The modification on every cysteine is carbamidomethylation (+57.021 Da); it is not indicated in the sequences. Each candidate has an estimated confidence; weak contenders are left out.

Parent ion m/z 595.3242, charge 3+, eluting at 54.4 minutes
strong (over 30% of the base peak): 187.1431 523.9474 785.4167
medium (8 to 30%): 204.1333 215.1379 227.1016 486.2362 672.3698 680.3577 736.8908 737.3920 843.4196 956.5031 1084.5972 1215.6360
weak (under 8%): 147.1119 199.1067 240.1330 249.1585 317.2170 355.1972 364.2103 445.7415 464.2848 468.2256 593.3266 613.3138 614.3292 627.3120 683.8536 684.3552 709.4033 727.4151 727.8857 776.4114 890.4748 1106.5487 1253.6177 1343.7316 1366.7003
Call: TIPEKMKLYSEFLGK (99%)
Monoisotopic mass: 1782.9590 Da; Explained intensity: 88%; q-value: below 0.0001; Source protein: Glutathione S-transferase Mu 1 (Gstm1, P10649); Observed mass: 1782.951 Da; Order not fixed by the main ion series: T1-I2
Fragment ions: 147.1119 y1, 187.1431 a2, 199.1067 internal-PE-CO, 204.1333 y2, 215.1379 b2, 227.1016 internal-PE, 317.2170 y3, 355.1972 internal-PEK, 464.2848 y4, 486.2362 internal-PEKM, 523.9474 y13+++, 593.3266 y5, 614.3292 internal-PEKMK, 672.3698 y11++, 680.3577 y6, 727.4151 internal-PEKMKL, 727.8857 y12-H2O++, 736.8908 y12++, 737.3920 y12++ M+1, 776.4114 y13-H2O++, 785.4167 y13++, 843.4196 y7, 956.5031 y8, 1084.5972 y9, 1215.6360 y10, 1343.7316 y11

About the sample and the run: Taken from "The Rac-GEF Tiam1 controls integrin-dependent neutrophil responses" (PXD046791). Biological source: Mus musculus. The study asks how the Rac-GEF Tiam1 controls neutrophil adhesion, migration and effector responses. Proteins binding nucleotide-free GST-Rac1-G15A were pulled down from fMLP-stimulated wild type and Tiam1 knockout mouse neutrophils and identified by mass spectrometry. Sample conditions: material: neutrophils; treatment: fMLP; bait GST-Rac1-G15A; extract: GST-Rac1-G15A pull-down, high-pH reversed-phase fractions. The proteins had been digested by trypsin. The peptide ions were fragmented by HCD; the mass spectrometer was Orbitrap Fusion Lumos.